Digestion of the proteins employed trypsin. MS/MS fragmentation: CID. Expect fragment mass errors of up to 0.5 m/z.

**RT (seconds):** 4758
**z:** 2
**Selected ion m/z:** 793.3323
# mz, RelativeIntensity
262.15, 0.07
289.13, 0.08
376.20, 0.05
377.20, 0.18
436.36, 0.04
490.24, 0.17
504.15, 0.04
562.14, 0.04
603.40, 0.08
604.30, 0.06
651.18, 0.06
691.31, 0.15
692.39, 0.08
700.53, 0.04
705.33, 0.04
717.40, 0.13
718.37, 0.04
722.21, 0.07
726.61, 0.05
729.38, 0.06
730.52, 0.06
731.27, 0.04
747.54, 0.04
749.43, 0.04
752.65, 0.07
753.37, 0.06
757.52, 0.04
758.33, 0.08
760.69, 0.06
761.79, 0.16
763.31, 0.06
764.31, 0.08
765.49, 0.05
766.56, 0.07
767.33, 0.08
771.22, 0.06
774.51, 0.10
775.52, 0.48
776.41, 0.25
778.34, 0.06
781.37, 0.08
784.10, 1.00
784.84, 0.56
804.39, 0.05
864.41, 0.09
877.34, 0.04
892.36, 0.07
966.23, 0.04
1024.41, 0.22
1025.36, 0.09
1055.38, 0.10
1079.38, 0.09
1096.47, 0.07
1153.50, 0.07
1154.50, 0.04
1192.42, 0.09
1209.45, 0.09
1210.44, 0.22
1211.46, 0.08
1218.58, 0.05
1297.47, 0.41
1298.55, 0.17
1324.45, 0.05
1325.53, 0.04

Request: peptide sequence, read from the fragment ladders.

Precursor neutral mass is 1584.650 Da (m/z 793.3323, charge state 2+).

y ions read from the C-terminal end; the starting point is water plus a proton (19.018):
y2 262.15: +243.13 = perhaps D + K/Q, or E + N, or G + W, or R + S (order unknown)
y3 377.20: +115.05 = D
y4 490.24: +113.04 = L/I
y5 603.40: +113.16 = L/I
y6 717.40: +114.00 = N
y7 864.41: +147.01 = F
y8 1024.41: +160.00 = C(+57.02)
y9 1153.50: +129.09 = E
y10 1210.44: +56.94 = G
y11 1297.47: +87.03 = S
Delta (MH+ - last y): 288.19 = perhaps C(+57.02) + K/Q (order unknown)

b ladder (N-terminus first), start = proton (1.007):
b2 289.13: +288.12 = perhaps C(+57.02) + K/Q (order unknown)
b3 376.20: +87.07 = S
b? 562.14: +185.94 = perhaps W, or A + D, or E + G, or S + V (order unknown)
b? 722.21: +160.07 = C(+57.02)
b? 1096.47: +374.26 = a gap, left open
b? 1209.45: +112.98 = L/I
b? 1324.45: +115.00 = D
Gap from the last b ion to MH+ - H2O: 243.20 = perhaps D + K/Q, or E + N, or G + W, or R + S (order unknown)

That gives <gap 288.12>SGEC[+57.0215]FNLLD<gap 243.13>; these steps do not settle the rest. L stands for leucine or isoleucine, which have the same mass.

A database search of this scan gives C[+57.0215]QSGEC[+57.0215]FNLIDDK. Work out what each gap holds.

The gap of 288.12 is C[+57.0215]Q, calculated 288.089.
The gap of 243.13 is DK, calculated 243.122.
Whole peptide: calculated 1584.655 Da, measured 1584.650.

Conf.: 0.99
Peak annotations:
y2+: 262.15
b2+: 289.13
b3+: 376.20
y3+: 377.20
y4+: 490.24
b5+: 562.14
y5+: 603.40
y6+: 717.40
y6+ M+1: 718.37
b6+: 722.21
prec-H2O++: 784.10
y7+: 864.41
b8-NH3+: 966.23
y8+: 1024.41
y8+ M+1: 1025.36
b9-NH3+: 1079.38
b9+: 1096.47
y9+: 1153.50
y9+ M+1: 1154.50
b10-NH3+ or y10-H2O+: 1192.42
b10+: 1209.45
y10+: 1210.44
y10+ M+1: 1211.46
y11+: 1297.47
y11+ M+1: 1298.55
b11+: 1324.45
b11+ M+1: 1325.53